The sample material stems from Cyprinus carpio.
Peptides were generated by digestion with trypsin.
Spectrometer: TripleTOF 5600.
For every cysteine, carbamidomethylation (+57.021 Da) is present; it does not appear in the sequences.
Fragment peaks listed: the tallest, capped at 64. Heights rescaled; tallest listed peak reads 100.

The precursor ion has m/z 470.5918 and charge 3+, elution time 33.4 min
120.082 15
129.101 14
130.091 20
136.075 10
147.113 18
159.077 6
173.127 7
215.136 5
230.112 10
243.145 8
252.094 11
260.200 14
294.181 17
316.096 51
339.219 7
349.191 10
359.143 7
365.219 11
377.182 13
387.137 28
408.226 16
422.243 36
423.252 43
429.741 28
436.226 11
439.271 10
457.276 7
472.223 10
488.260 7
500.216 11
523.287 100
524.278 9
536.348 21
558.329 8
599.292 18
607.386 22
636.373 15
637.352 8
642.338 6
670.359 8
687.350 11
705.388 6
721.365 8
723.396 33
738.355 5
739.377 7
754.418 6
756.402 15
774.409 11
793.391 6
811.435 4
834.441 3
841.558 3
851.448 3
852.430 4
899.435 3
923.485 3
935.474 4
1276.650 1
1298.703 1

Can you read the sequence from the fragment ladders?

Precursor: m/z 470.5918; charge: 3+; neutral mass: 1408.754 Da.

y ladder as read from the C-terminus, with water plus a proton (19.018) as the base:
y1 147.113: +128.095 = K
y2 294.181: +147.068 = F
y3 365.219: +71.038 = A
y4 422.243: +57.024 = G
y5 523.287: +101.044 = T
y6 636.373: +113.086 = L/I
y7 723.396: +87.023 = S
From the last y ion to the whole peptide (MH+): 686.36 = an unread stretch

b ladder as read from the N-terminus, with a proton (1.007) as the base:
b2 243.145: +242.138 = possibly E + L/I, or K + N
b4 457.276: +214.131 = possibly L/I + T
b5 558.329: +101.053 = T
b7 774.409: +216.080 = possibly D + T, or E + S

Between the cleavages of b 558.329 and y 723.396, by the precursor mass: 129.04 = E

Partial sequence: <gap 242.138><gap 214.131>TESLTGAFK. L is written for L/I.

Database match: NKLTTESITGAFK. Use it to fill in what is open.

NK accounts for the 242.138 gap (calc. 242.138).
LT accounts for the 214.131 gap (calc. 214.132).
Total: 1408.756 Da calculated, 1408.754 Da from the precursor.

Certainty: 99%
Ions assigned:
| m/z | ion |
|---|---|
| 523.29 | y5 |
| 422.24 | y4 |
| 723.40 | y7 |
| 147.11 | y1 |
| 294.18 | y2 |
| 120.08 | F immonium |
| 636.37 | y6 |
| 756.40 | b7-18 |
| 129.10 | y1-18 |
| 377.18 | TGAF internal |
| 365.22 | y3 |
| 774.41 | b7 |
| 230.11 | TGA internal |
| 439.27 | b4-18 |
| 243.15 | b2 |
| 558.33 | b5 |
| 457.28 | b4 |
| 705.39 | y7-18 |
| 935.47 | y9-18 |
| 834.44 | y8-18 |